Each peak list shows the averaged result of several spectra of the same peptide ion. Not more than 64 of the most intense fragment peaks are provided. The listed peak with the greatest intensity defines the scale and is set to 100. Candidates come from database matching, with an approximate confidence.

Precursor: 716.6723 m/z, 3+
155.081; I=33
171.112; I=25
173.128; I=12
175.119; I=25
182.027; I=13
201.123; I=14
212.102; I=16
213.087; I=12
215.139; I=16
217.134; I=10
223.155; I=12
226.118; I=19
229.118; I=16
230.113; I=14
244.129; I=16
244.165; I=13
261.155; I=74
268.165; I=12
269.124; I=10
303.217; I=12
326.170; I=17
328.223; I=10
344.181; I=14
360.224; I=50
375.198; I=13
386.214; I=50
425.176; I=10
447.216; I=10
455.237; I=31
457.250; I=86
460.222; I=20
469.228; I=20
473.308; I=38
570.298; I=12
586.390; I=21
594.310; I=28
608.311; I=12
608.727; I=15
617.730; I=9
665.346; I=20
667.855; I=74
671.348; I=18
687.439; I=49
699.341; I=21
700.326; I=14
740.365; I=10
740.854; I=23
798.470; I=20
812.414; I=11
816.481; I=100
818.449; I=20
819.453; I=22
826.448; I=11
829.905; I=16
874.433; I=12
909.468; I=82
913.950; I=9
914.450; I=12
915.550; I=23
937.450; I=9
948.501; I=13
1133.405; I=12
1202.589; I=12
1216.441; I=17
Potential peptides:
1) GINPGLS(+79.97)SAGTGFPFAHPANR (prob. 35%)
2) GINPGLSS(+79.97)AGTGFPFAHPANR (prob. 30%)
3) GINPGLSSAGT(+79.97)GFPFAHPANR (prob. 25%)
The peaks do not settle the modification site.
Source protein: G/U mismatch-specific DNA glycosylase (mug, P0A9H1)
Organism: Escherichia coli
Matched peaks, taking the likeliest candidate:
155.081; I=33 "?"
171.112; I=25 "b2"
173.128; I=12 "?"
175.119; I=25 "y1"
182.027; I=13 "?"
201.123; I=14 "?"
212.102; I=16 "internal AGT-H2O"
213.087; I=12 "?"
215.139; I=16 "?"
217.134; I=10 "?"
223.155; I=12 "?"
226.118; I=19 "?"
229.118; I=16 "?"
230.113; I=14 "internal AGT"
244.129; I=16 "?"
244.165; I=13 "?"
261.155; I=74 "?"
268.165; I=12 "internal PGL"
269.124; I=10 "internal NPG"
303.217; I=12 "?"
326.170; I=17 "?"
328.223; I=10 "?"
344.181; I=14 "?"
360.224; I=50 "?"
375.198; I=13 "?"
386.214; I=50 "?"
425.176; I=10 "?"
447.216; I=10 "?"
455.237; I=31 "y8++"
457.250; I=86 "y4"
460.222; I=20 "?"
469.228; I=20 "?"
473.308; I=38 "?"
570.298; I=12 "?"
586.390; I=21 "?"
594.310; I=28 "y5"
608.311; I=12 "?"
608.727; I=15 "?"
617.730; I=9 "?"
665.346; I=20 "y6"
667.855; I=74 "?"
671.348; I=18 "?"
687.439; I=49 "?"
699.341; I=21 "?"
700.326; I=14 "?"
740.365; I=10 "?"
740.854; I=23 "?"
798.470; I=20 "?"
812.414; I=11 "y7"
816.481; I=100 "?"
818.449; I=20 "?"
819.453; I=22 "?"
826.448; I=11 "?"
829.905; I=16 "?"
874.433; I=12 "?"
909.468; I=82 "y8"
913.950; I=9 "?"
914.450; I=12 "?"
915.550; I=23 "?"
937.450; I=9 "?"
948.501; I=13 "?"
1133.405; I=12 "?"
1202.589; I=12 "?"
1216.441; I=17 "?"

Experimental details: The sample derives from Escherichia coli. The experiment used HCD for fragmentation.